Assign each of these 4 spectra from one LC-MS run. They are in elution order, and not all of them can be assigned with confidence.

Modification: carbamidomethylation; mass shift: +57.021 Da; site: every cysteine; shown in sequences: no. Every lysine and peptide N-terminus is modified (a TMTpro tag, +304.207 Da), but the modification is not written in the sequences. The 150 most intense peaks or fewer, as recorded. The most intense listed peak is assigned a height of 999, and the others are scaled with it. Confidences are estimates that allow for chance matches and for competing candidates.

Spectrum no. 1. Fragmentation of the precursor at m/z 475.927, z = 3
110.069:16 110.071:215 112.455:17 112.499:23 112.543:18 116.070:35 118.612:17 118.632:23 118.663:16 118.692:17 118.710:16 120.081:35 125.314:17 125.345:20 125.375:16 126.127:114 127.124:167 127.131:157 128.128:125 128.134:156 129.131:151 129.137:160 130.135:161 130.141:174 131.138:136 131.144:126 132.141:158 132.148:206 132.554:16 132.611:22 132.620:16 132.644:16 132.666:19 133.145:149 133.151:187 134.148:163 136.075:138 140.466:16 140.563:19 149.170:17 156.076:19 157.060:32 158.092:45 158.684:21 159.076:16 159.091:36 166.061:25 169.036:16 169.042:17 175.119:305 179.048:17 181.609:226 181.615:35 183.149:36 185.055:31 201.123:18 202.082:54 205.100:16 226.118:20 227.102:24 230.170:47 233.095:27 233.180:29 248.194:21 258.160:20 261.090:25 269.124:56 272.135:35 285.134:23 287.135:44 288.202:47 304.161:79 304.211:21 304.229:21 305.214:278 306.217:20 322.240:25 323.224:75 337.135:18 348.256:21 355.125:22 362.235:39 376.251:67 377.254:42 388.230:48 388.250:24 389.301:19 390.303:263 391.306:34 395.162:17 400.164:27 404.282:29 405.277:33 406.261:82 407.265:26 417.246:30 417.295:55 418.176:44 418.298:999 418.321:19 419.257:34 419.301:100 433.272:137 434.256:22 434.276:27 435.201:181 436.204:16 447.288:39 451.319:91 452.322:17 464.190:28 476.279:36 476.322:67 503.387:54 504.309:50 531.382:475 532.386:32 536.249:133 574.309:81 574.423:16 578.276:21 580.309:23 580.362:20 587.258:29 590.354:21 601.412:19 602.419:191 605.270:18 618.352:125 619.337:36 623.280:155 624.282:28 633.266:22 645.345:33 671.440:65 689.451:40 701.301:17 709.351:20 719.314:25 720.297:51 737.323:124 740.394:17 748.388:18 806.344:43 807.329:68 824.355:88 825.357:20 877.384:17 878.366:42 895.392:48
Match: LIASNSTMER (confidence 99%)
Modifications: only the fixed ones
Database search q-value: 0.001
Fragment annotation: reporter ion = 126.127, reporter ion = 127.124, reporter ion = 127.131, reporter ion = 128.128, reporter ion = 128.134, reporter ion = 129.131, reporter ion = 129.137, reporter ion = 130.135, reporter ion = 130.141, reporter ion = 131.138, reporter ion = 131.144, reporter ion = 132.141, reporter ion = 132.148, reporter ion = 133.145, reporter ion = 133.151, reporter ion = 134.148, y1-NH3 = 158.092, int. AS = 159.076, y1 = 175.119, int. SN = 202.082, int. TM-CO = 205.100, int. TM = 233.095, int. ME = 261.090, y2-NH3 = 287.135, y2 = 304.161, tag ion = 305.214, tag ion 13C = 306.217, a1 = 390.303, a1 13C = 391.306, y3-NH3 = 418.176, b1 = 418.298, b1 13C = 419.301, y3 = 435.201, y3 13C = 436.204, a2 = 503.387, b2 = 531.382, b2 13C = 532.386, y4 = 536.249, a3 = 574.423, b3 = 602.419, y5-H2O = 605.270, y5 = 623.280, y5 13C = 624.282, b4-H2O = 671.440, b4 = 689.451, y6-H2O = 719.314, y6-NH3 = 720.297, y6 = 737.323, y7-H2O = 806.344, y7-NH3 = 807.329, y7 = 824.355, y7 13C = 825.357, y8-H2O = 877.384, y8-NH3 = 878.366, y8 = 895.392

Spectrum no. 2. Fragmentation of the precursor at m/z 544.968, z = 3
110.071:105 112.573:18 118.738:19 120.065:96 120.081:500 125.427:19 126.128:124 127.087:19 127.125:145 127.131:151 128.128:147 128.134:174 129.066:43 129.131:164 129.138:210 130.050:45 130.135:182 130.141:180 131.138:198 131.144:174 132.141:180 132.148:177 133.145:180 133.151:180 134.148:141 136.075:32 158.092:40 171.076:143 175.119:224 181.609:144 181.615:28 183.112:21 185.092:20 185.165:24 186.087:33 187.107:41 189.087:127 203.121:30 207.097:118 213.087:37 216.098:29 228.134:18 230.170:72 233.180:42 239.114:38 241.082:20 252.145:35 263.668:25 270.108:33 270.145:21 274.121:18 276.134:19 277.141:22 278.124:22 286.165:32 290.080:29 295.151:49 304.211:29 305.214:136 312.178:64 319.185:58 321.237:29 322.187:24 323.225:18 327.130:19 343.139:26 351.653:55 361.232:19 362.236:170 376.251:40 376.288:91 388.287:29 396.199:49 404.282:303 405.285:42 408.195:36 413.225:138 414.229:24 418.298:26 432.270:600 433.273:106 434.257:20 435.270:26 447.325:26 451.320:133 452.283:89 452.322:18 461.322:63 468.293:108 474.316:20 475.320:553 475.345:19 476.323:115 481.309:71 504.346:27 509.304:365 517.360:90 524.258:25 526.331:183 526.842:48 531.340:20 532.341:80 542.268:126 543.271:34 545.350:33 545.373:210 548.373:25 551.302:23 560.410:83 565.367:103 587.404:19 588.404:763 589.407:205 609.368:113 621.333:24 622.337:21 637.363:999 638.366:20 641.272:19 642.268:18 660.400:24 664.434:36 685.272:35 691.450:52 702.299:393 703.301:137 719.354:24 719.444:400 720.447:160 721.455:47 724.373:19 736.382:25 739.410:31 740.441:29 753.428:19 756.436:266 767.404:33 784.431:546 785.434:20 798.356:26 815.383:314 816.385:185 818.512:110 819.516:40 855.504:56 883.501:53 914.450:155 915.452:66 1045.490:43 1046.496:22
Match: VALMVLCETHR (confidence 99%)
Modifications: only the fixed ones
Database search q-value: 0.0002
Fragment annotation: immonium H = 110.071, reporter ion = 126.128, reporter ion = 127.125, reporter ion = 127.131, reporter ion = 128.128, reporter ion = 128.134, reporter ion = 129.131, reporter ion = 129.138, reporter ion = 130.135, reporter ion = 130.141, reporter ion = 131.138, reporter ion = 131.144, reporter ion = 132.141, reporter ion = 132.148, reporter ion = 133.145, reporter ion = 133.151, reporter ion = 134.148, y1-NH3 = 158.092, y1 = 175.119, y2-NH3 = 295.151, tag ion = 305.214, y2 = 312.178, y5-NH3²⁺ = 343.139, y5²⁺ = 351.653, a1 = 376.288, y3-NH3 = 396.199, b1 = 404.282, b1 13C = 405.285, y6²⁺ = 408.195, y3 = 413.225, y3 13C = 414.229, a2 = 447.325, b2 = 475.320, b2 13C = 476.323, y4-H2O = 524.258, y4 = 542.268, y4 13C = 543.271, a3 = 560.410, b3 = 588.404, b3 13C = 589.407, y5-NH3 = 685.272, a4 = 691.450, y5 = 702.299, y5 13C = 703.301, b4 = 719.444, b4 13C = 720.447, b4 13C2 = 721.455, y6-NH3 = 798.356, y6 = 815.383, y6 13C = 816.385, b5 = 818.512, b5 13C = 819.516, y7 = 914.450, y7 13C = 915.452, y8 = 1045.490, y8 13C = 1046.496

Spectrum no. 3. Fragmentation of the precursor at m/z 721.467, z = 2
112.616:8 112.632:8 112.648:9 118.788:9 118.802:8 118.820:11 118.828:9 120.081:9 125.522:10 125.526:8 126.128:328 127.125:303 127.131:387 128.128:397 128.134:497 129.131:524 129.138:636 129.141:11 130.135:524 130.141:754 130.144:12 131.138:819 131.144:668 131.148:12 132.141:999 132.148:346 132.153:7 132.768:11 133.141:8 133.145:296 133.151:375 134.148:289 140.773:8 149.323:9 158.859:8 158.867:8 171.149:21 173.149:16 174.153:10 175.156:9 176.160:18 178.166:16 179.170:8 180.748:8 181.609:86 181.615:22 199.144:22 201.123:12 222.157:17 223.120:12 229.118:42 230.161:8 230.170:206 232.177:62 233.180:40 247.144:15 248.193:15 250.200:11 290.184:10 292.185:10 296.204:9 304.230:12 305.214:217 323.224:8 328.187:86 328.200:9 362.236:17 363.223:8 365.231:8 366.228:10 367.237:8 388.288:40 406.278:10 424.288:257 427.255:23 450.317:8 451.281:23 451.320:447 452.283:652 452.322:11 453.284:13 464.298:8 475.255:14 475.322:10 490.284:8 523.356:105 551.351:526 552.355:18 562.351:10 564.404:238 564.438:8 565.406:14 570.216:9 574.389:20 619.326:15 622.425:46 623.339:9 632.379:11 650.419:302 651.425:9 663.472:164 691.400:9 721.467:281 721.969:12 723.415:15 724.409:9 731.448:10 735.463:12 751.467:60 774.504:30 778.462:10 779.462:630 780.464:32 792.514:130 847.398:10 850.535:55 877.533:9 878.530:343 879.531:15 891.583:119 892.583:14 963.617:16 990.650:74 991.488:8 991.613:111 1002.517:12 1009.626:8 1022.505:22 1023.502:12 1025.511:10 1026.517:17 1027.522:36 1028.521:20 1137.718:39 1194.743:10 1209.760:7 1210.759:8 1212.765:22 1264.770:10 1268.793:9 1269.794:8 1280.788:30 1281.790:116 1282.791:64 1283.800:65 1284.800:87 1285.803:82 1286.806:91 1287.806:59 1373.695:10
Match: FLDVVLK (confidence 70%)
Fragment annotation: immonium F = 120.081, reporter ion = 126.128, reporter ion = 127.125, reporter ion = 127.131, reporter ion = 128.128, reporter ion = 128.134, reporter ion = 129.131, reporter ion = 129.138, reporter ion = 129.141, reporter ion = 130.135, reporter ion = 130.141, reporter ion = 130.144, reporter ion = 131.138, reporter ion = 131.144, reporter ion = 131.148, reporter ion = 132.141, reporter ion = 132.148, reporter ion = 132.153, reporter ion = 133.141, reporter ion = 133.145, reporter ion = 133.151, reporter ion = 134.148, int. VV-CO = 171.149, int. VV = 199.144, int. LD-CO = 201.123, int. LD = 229.118, tag ion = 305.214, int. LDV = 328.187, a1 = 424.288, int. LDVV = 427.255, y1 = 451.320, b1 = 452.283, y1 13C = 452.322, b1 13C = 453.284, y2 = 564.404, y2 13C = 565.406, y3 = 663.472, precursor²⁺ = 721.467, precursor²⁺ 13C = 721.969, a4 = 751.467, b4 = 779.462, b4 13C = 780.464, a5 = 850.535, b5 = 878.530, b5 13C = 879.531, a6 = 963.617, y6 = 990.650, b6 = 991.613

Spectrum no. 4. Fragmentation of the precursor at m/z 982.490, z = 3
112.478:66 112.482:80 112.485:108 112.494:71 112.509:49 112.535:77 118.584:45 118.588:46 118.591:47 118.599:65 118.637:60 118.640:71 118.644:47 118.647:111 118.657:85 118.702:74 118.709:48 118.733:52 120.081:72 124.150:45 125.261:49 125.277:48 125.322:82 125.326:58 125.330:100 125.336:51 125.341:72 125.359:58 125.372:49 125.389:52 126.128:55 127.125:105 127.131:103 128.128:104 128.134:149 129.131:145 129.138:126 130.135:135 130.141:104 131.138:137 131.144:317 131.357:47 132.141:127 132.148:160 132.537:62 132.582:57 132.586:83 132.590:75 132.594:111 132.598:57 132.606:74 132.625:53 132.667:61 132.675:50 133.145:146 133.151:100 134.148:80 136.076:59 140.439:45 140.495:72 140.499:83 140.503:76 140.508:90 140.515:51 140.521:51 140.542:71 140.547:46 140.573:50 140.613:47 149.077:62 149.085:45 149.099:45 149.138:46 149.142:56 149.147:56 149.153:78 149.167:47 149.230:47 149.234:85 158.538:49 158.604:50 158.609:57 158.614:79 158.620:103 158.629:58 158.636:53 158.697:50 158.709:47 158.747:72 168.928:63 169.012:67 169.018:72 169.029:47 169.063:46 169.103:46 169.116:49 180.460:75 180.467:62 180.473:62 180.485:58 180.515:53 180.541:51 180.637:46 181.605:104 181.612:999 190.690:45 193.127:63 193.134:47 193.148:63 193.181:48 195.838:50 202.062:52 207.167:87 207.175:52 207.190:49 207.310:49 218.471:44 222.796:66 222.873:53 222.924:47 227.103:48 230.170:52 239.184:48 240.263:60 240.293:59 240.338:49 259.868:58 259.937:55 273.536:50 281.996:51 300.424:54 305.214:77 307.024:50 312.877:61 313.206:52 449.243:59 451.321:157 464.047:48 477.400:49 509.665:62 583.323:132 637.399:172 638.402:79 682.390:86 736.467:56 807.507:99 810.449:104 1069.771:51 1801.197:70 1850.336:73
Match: FMVQSM[+15.9949]FAPTDTSDMEAVWK (confidence 50%); alternatively FMVQSMFAPTDTSDM[+15.9949]EAVWK (confidence 40%)
Fragment annotation, assuming the first: immonium F = 120.081, reporter ion = 126.128, reporter ion = 127.125, reporter ion = 127.131, reporter ion = 128.128, reporter ion = 128.134, reporter ion = 129.131, reporter ion = 129.138, reporter ion = 130.135, reporter ion = 130.141, reporter ion = 131.138, reporter ion = 131.144, reporter ion = 132.141, reporter ion = 132.148, reporter ion = 133.145, reporter ion = 133.151, reporter ion = 134.148, tag ion = 305.214, y1 = 451.321, b2 = 583.323, y2 = 637.399, y2 13C = 638.402, b3 = 682.390, y3 = 736.467, y4 = 807.507, b4 = 810.449

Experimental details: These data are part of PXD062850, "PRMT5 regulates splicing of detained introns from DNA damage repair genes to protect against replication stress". Sample organism: Homo sapiens. Experimental condition: material: Merkel cell carcinoma cells. Digestion was done with trypsin. Data were collected with HCD fragmentation on Orbitrap Eclipse.